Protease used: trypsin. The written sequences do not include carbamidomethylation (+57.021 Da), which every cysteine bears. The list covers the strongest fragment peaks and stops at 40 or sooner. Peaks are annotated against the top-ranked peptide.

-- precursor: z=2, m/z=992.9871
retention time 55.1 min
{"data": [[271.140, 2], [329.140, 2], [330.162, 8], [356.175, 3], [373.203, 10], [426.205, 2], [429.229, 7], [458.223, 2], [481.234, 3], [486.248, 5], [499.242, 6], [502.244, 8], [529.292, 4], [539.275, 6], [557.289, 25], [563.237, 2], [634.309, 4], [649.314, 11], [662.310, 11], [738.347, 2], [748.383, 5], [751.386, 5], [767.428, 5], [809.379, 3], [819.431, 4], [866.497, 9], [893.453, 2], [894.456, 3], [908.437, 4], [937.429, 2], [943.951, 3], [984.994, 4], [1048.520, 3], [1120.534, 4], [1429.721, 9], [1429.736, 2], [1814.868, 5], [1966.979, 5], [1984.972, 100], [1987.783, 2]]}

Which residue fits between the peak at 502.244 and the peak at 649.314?
Subtraction gives 147.070, which matches the residue mass of phenylalanine (F) (147.068).

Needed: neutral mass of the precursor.
It is 1983.960 Da, since (m/z − 1.00728) × 2 gives that value.

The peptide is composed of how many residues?
Number of residues: 18.

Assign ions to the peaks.
271.140 [int. AAGA], 329.140 [int. AGAE], 356.175 [y3-NH3], 373.203 [y3], 481.234 [b6-H2O], 499.242 [b6], 502.244 [y4], 649.314 [y5], 662.310 [b7], 748.383 [y6], 809.379 [b8], 819.431 [y7], 937.429 [b9], 1048.520 [y9], 1814.868 [y16]

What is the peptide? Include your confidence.
VAAGAEYFQTQAVFEPEK
Match confidence: very strong
Also possible: -

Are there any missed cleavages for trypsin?
Missed sites: 0.

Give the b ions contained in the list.
b6, b7, b8 and b9.

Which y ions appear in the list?
y3, y4, y5, y6, y7, y9 and y16.

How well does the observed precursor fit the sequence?
Using the theoretical m/z of 992.9862, one obtains an error of +0.9 ppm.